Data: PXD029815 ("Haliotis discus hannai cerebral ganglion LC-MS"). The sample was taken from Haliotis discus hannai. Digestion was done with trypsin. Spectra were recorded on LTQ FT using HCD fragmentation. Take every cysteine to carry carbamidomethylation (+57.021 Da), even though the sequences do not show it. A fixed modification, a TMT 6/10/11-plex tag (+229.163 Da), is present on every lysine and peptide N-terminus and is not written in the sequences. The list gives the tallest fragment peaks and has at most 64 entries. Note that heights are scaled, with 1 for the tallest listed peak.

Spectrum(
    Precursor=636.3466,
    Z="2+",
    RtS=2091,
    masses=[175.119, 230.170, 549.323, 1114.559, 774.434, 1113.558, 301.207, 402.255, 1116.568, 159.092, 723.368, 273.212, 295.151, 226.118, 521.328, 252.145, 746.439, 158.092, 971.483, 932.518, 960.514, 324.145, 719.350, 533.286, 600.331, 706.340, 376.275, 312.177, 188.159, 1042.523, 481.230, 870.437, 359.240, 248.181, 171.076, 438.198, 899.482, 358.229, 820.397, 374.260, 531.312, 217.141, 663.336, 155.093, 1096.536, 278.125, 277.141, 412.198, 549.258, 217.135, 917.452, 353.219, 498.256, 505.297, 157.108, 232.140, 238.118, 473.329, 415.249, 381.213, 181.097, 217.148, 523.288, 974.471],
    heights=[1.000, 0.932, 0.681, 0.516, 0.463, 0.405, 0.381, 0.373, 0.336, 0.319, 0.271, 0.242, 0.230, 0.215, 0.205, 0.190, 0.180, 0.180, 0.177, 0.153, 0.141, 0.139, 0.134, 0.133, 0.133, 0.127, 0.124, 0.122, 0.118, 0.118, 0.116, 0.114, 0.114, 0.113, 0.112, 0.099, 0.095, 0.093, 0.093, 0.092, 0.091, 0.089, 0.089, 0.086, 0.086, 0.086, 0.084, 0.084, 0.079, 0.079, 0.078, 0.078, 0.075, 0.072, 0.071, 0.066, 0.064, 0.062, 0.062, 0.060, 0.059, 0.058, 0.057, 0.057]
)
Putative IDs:
  ATFPQWHR, probability 99%
Mods: only the fixed ones
Elemental formula: C57[13C]4H87N16[15N]O13
Mass error: +1.0 ppm
Intensity explained: 63%
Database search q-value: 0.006
Measured neutral mass: 1270.679 Da
Termini: one end was not made by the enzyme
Residues whose order the peaks leave open: P4-Q5
Assigned peaks:
ion	m/z
y1-H2O	157.108
y1-NH3	158.092
imm. W	159.092
y1	175.119
int(PQ)	226.118
tag ion	230.170
a1	273.212
y2-NH3	295.151
b1	301.207
y2	312.177
int(WH)	324.145
a2	374.260
b2	402.255
int(PQW)	412.198
y3-NH3	481.230
y3	498.256
a3	521.328
b3-H2O	531.312
int(PQWH)	549.258
b3	549.323
y5-NH3	706.340
y5	723.368
a5	746.439
b5	774.434
y6	870.437
a6	932.518
b6	960.514
y7	971.483